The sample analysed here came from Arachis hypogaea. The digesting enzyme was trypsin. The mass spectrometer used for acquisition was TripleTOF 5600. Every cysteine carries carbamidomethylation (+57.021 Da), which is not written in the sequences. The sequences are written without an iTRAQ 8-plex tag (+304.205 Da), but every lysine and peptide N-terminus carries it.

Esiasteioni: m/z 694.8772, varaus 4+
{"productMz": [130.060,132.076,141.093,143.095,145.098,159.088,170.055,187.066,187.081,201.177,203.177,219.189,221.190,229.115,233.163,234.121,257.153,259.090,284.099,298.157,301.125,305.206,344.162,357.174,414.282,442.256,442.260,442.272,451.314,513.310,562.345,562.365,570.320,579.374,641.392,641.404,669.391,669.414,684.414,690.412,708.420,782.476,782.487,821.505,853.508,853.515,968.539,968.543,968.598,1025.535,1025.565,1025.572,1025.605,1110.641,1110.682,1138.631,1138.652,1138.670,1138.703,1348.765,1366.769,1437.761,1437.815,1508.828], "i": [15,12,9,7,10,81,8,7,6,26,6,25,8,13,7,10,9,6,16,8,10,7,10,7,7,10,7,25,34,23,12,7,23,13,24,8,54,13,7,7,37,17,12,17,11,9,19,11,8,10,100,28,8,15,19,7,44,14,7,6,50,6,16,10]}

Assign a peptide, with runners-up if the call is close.
HAGVLADGLIDAAWNFIEQK (almost certain)

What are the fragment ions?
b8 1025.565; b4 669.391; b11 1366.769; b9 1138.652; y3 708.420; y1 451.314; b1 442.272; b3 570.320; b2 513.310; y4 821.505; b12 1437.815; y2 579.374; y2-NH3 562.345; b5 782.487; b7 968.543; b13 1508.828; b2++ 257.153; b6 853.515; a4 641.404; y3-H2O 690.412; internal-LADG 357.174; a1 414.282; b11-H2O 1348.765

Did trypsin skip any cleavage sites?
Zero.